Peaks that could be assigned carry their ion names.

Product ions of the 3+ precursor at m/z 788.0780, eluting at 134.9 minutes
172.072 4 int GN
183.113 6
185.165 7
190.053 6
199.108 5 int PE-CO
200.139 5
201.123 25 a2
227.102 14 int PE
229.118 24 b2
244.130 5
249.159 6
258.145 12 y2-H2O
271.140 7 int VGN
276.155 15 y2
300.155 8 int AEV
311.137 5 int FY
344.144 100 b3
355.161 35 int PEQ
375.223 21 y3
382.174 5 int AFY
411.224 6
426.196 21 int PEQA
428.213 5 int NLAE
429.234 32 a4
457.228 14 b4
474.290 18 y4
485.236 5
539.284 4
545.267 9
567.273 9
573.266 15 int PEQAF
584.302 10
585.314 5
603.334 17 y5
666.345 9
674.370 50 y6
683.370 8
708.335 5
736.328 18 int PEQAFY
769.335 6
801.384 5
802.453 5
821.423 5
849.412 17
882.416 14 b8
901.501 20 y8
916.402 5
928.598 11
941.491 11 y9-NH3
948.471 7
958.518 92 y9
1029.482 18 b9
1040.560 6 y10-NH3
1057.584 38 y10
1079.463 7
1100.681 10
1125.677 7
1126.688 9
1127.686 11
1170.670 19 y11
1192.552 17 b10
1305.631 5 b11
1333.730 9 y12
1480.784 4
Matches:
1. LDDIPEQAFYLVGNLAEVVEK: 99%
Modified residues: none
Formula: C108H168N24O35
Calculated monoisotopic mass: 2361.2104 Da
Mass error: +0.8 ppm
Precursor neutral mass: 2361.212 Da
Order taken from the database: L1-D2, P5-A8, N14-L15, E20-K21

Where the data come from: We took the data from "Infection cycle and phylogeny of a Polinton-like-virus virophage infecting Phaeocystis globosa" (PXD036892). The study isolates and characterises a virophage (PgVV-14T) that co-infects the alga Phaeocystis globosa together with the giant virus PgV-14T. Proteomics was done on purified viral particles, a virophage-only lysate, and infected versus control cells at early, middle and late infection (4, 6 and 8 h). Sample details: method: Q Exactive HF. Enzymatic digestion was performed using trypsin. Fragmented using HCD.